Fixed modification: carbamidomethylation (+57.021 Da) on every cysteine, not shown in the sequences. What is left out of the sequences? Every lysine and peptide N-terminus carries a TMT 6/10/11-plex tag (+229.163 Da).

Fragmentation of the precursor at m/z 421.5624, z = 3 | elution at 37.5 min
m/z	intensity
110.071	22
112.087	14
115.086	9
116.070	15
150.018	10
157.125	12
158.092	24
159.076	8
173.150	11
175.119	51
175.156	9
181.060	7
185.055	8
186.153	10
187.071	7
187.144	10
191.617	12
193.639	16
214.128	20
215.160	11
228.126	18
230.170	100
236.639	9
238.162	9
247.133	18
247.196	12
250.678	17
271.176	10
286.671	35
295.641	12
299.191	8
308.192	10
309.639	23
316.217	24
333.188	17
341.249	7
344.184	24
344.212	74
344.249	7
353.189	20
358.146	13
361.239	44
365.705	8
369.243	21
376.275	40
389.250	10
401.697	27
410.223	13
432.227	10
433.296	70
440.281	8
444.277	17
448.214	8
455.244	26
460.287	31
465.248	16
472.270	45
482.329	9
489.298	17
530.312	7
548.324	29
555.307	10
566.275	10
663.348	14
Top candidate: NQQDDGK - 99%
Elemental formula: C46[13C]8H89N13[15N]2O19 | Theoretical neutral mass: 1261.6668 Da | Matched intensity: 36% | From protein: Heterogeneous nuclear ribonucleoprotein D-like (HNRNPDL, O14979) | Residues whose order the peaks leave open: none
Annotation: 230.17 whole tag | 344.21 b1 | 433.30 y2 | 472.27 b2 | 376.28 y1 | 548.32 y3 | 455.24 b2-NH3 | 316.22 a1 | 444.28 a2 | 663.35 y4 | 530.31 y3-H2O

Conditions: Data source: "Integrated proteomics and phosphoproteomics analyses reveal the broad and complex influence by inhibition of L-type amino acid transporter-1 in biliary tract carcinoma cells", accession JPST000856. The origin of the sample is Homo sapiens. Sample conditions: strain: HuCCT1; material: biliary tract cancer cells; extract: whole proteome. Protease: trypsin. Instrument for these spectra: Q Exactive.